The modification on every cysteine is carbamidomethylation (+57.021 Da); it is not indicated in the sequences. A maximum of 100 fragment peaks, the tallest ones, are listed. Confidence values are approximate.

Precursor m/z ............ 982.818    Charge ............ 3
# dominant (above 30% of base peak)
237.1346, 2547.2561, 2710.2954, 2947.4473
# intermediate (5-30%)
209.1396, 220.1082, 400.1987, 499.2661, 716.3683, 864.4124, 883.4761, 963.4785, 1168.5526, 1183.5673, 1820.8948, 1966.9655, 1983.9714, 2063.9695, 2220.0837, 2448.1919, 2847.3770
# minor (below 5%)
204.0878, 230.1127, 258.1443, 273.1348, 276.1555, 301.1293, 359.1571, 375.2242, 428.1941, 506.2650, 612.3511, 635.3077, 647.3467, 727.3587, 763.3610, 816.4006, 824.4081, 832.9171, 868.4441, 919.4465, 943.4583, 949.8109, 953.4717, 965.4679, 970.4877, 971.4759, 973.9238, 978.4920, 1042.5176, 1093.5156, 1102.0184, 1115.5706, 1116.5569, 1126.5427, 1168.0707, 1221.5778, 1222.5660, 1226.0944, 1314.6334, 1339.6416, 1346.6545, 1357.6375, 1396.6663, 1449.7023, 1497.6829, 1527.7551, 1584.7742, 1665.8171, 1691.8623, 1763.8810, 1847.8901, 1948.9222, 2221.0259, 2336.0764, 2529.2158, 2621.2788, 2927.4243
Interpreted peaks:
- 276.1555: y2
- 375.2242: y3
- 506.2650: y4
- 635.3077: y5
- 763.3610: y6
- 864.4124: y7
- 963.4785: y8
- 1126.5427: y9
- 1183.5673: y10
- 1339.6416: y12
- 1396.6663: y13
- 2063.9695: y19
- 2220.0837: y20
- 1168.0707: y21^2
- 2448.1919: y22
- 2547.2561: y23
- 2710.2954: y24
- 2847.3770: y25
- 237.1346: b2
- 400.1987: b3
- 499.2661: b4
- 612.3511: b5
- 883.4761: b7
- 832.9171: b15^2
- 1763.8810: b16
- 1820.8948: b17
- 1983.9714: b18
- 258.1443: y2-H2O
- 1948.9222: y18-H2O
- 1102.0184: y20-NH3^2
- 2529.2158: y23-H2O
- 1346.6545: y24-H2O^2
- 716.3683: b12-H2O^2
- 824.4081: b15-NH3^2
- 1966.9655: b18-NH3
- 209.1396: a2
- 230.1127: internal TQ
- 273.1348: internal HY-CO
- 301.1293: internal HY
- 359.1571: internal TQE
Putative IDs:
1. VHYVLDRPPEGWTGGVGYVTQEMVEK 99%
Chemical formula: C133H200N34O40S; Share of listed intensity explained: 75%; Cleavages seen: 19 of 25; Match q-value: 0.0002; From protein: NADH-cytochrome b5 reductase (SMACR_08879, A0A8S9A0G8); Position in protein: 237-262; Neutral mass: 2945.432 Da; Order not fixed by the main ion series: P8-T13, E25-K26

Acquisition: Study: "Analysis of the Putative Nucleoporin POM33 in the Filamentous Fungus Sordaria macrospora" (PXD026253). The sample was prepared from Sordaria macrospora. Sample conditions: material: mycelium; medium: biomalt maize medium (BMM), liquid; time: 3 days growth; extract: anti-TagRFP-T pulldown, in-gel tryptic digest. Enzyme used for proteolysis: trypsin. Tandem mass spectra were obtained on Q Exactive HF. The peak lists were processed by MaxQuant, which moves fragments of known charge to their 1+ m/z.